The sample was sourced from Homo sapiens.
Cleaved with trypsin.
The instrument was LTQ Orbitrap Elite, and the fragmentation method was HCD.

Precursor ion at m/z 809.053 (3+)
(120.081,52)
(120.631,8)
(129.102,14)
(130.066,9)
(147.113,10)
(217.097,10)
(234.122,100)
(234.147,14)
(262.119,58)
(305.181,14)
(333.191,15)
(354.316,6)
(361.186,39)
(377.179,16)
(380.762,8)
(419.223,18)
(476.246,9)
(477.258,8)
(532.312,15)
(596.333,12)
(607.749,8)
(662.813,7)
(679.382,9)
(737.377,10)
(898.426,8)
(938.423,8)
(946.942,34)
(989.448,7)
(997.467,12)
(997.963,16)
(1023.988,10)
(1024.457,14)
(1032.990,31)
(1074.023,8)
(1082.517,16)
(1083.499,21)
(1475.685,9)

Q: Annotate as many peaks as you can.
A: {"147.113": "y1 +K", "234.147": "y2 +S", "305.181": "y3 +A", "419.223": "y4 +N", "532.312": "y5 +I", "679.382": "y6 +F", "898.426": "y15^2", "946.942": "y16^2 +P", "997.467": "y17^2 +T", "1032.990": "y18^2 +A", "1082.517": "y19^2 +V", "262.119": "b2 +NF", "361.186": "b3 +V", "129.102": "y1-H2O", "1023.988": "y18-H2O^2", "1024.457": "y18-NH3^2", "938.423": "b16-H2O^2", "234.122": "a2", "333.191": "a3", "120.081": "imm. F", "997.963": "y17^2 iso1"}

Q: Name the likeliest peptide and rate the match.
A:
1. NFVATPDEQNRDLDMFINASK [99%]

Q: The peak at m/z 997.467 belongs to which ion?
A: Peak at m/z 997.467, assigned y17^2: the last 17 residues (TPDEQNRDLDMFINASK), charge 2+.